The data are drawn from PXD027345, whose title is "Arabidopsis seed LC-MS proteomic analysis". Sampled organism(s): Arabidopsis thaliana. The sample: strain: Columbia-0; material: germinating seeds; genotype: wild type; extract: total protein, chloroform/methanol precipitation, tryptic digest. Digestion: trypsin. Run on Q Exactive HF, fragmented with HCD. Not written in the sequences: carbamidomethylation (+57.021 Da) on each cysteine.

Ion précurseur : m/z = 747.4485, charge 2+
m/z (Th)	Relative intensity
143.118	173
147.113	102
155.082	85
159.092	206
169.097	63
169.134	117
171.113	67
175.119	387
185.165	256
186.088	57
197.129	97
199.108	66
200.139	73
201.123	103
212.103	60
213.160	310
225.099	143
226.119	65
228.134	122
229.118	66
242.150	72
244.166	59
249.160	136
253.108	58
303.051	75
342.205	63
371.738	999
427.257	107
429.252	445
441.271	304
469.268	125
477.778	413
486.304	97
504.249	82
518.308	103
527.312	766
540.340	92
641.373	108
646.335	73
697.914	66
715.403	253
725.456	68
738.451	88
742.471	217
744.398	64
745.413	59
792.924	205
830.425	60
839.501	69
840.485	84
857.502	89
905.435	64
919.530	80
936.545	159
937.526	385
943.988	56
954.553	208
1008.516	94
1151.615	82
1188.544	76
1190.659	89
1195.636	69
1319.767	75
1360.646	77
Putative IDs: {"VLIDVPN[Deamidated]GRLGLAR": "99%"}
PTMs: deamidation on N7 | Formula: C66H116N20O19 | Precursor mass error: +6.6 ppm | Bond coverage: 7 of 13 | Residues the ladder does not order: I3-D4, G8-A13
Interpreted peaks: 175.119 y1+, 742.471 y7+, 371.738 y7++, 857.502 y8+, 429.252 y8++, 954.553 y9+, 477.778 y9++, 527.312 y10++, 641.373 y12++, 697.914 y13++, 213.160 b2+, 441.271 b4+, 540.340 b5+, 1319.767 b13+, 937.526 y9-NH3+, 469.268 y9-NH3++, 1151.615 y11-NH3+, 185.165 a2+, 143.118 internal-LG-CO, 169.134 internal-VP-CO, 171.113 internal-LG, 197.129 internal-VP, 201.123 internal-ID-CO, 229.118 internal-ID, 242.150 internal-GLA, 342.205 internal-LID